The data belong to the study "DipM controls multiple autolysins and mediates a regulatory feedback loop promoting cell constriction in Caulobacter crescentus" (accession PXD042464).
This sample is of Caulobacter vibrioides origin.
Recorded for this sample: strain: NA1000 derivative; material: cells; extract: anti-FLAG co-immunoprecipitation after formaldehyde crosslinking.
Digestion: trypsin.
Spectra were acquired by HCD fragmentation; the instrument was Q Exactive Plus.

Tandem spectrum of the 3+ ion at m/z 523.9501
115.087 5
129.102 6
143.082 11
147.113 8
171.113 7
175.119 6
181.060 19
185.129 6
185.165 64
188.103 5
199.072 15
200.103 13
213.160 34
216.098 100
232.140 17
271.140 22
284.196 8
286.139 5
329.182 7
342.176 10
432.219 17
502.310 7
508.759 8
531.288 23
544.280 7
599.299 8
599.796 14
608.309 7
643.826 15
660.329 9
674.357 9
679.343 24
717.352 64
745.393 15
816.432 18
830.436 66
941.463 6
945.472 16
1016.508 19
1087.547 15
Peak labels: 115.087: internal AA-CO | 129.102: y1-H2O | 143.082: internal AA | 147.113: y1 | 185.129: internal LA | 185.165: a2 | 200.103: internal AQ | 213.160: b2 | 271.140: internal AAQ | 284.196: b3 | 329.182: y4-NH3 | 342.176: internal AAQA | 502.310: y5 | 508.759: y11^2 | 544.280: y12^2 | 599.299: y13-H2O^2 | 599.796: y13-NH3^2 | 608.309: y13^2 | 643.826: y14^2 | 674.357: y7 | 679.343: y15^2 | 745.393: y8 | 816.432: y9 | 945.472: y10 | 1016.508: y11 | 1087.547: y12
Proposed peptide: VLAAQAAEAAGDRGAAK
Confidence: 0.99
Modified residues: none
Calculated mass: 1568.8271 Da
Error: +0.9 ppm
Explained intensity: 51%
Bond coverage: 11 of 16
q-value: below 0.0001
Species: Caulobacter vibrioides
Observed mass: 1568.828 Da
Another precursor seems to contribute: SQLGEVAEGR, 2+, precursor 523.27. Ions: 175.119: y1 | 216.098: b2 | 232.140: y2 | 432.219: y4 | 531.288: y5 | 660.329: y6 | 717.352: y7 | 830.436: y8